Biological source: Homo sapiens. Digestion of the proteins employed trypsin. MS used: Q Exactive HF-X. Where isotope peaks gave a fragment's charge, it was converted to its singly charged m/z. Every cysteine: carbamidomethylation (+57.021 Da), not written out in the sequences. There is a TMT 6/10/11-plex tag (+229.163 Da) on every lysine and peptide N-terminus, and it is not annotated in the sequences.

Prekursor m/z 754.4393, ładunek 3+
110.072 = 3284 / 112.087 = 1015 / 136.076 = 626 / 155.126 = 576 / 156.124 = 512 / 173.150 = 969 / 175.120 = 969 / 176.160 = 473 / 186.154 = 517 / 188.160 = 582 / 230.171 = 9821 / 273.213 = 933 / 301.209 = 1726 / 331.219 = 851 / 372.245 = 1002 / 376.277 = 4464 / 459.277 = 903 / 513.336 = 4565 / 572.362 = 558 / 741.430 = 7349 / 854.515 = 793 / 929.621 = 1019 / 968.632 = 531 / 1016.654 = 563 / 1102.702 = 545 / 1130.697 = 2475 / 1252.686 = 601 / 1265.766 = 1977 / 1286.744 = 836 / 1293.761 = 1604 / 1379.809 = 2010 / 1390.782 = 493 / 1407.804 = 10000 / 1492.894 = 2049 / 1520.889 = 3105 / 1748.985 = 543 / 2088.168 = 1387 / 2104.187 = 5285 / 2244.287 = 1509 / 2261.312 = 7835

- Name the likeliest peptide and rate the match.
  AASLKSNYNLPMHK
Confidence in the match: confident

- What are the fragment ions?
  m/z 376.277: y1 +K
m/z 513.336: y2 +H
m/z 741.430: y4 +PM
m/z 854.515: y5 +L
m/z 301.209: b1 +A
m/z 372.245: b2 +A
m/z 459.277: b3 +S
m/z 572.362: b4 +L
m/z 929.621: b5 +K
m/z 1016.654: b6 +S
m/z 1130.697: b7 +N
m/z 1293.761: b8 +Y
m/z 1407.804: b9 +N
m/z 1520.889: b10 +L
m/z 1748.985: b12 +PM
m/z 1390.782: b9-NH3
m/z 273.213: a1
m/z 1102.702: a7
m/z 1265.766: a8
m/z 1379.809: a9
m/z 1492.894: a10
m/z 2261.312: precursor
m/z 110.072: Imm-H
m/z 136.076: Imm-Y
m/z 230.171: whole tag

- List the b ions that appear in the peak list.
  b1, b2, b3, b4, b5, b6, b7, b8, b9, b10 and b12.

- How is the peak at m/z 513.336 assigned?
  For m/z 513.336, the assignment is y2: the last 2 residues (HK), charge 1+.